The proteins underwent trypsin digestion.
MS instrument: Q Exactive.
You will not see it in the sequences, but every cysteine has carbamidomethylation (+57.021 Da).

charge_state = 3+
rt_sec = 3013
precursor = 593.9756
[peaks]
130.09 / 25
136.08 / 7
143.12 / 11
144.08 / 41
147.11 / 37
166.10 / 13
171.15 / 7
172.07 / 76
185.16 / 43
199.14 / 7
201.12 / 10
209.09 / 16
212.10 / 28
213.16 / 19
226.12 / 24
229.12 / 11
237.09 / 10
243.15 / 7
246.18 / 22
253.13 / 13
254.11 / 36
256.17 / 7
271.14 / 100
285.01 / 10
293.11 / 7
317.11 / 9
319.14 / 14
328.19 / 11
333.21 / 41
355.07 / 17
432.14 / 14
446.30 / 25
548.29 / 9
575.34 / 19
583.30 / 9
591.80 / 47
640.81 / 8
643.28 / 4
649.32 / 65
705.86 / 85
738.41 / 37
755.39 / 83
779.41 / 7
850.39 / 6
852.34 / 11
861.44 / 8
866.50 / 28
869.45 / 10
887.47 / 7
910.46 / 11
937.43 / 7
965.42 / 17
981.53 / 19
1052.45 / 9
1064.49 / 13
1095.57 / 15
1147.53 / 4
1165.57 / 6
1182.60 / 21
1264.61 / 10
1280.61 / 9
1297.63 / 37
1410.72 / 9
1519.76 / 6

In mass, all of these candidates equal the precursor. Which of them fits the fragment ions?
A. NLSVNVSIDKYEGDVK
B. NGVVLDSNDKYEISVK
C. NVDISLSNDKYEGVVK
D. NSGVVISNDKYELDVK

B, which is NGVVLDSNDKYEISVK.

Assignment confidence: 99%
Labelled peaks:
y1-NH3	130.09
imm Y	136.08
a2	144.08
y1	147.11
VV-CO internal	171.15
b2	172.07
VL-CO internal	185.16
VV internal	199.14
IS internal	201.12
VL internal	213.16
LD internal	229.12
a3	243.15
y2	246.18
b3-H2O	253.13
b3-NH3	254.11
GVV internal	256.17
b3	271.14
YE internal	293.11
DSN internal	317.11
VLD internal	328.19
y3	333.21
DSND internal	432.14
y4	446.30
y9++	548.29
y5	575.34
y10++	591.80
y11-NH3++	640.81
y11++	649.32
y12++	705.86
y6	738.41
y13++	755.39
y7	866.50
y8	981.53
y9	1095.57
y10-NH3	1165.57
y10	1182.60
y11-NH3	1280.61
y11	1297.63
y12	1410.72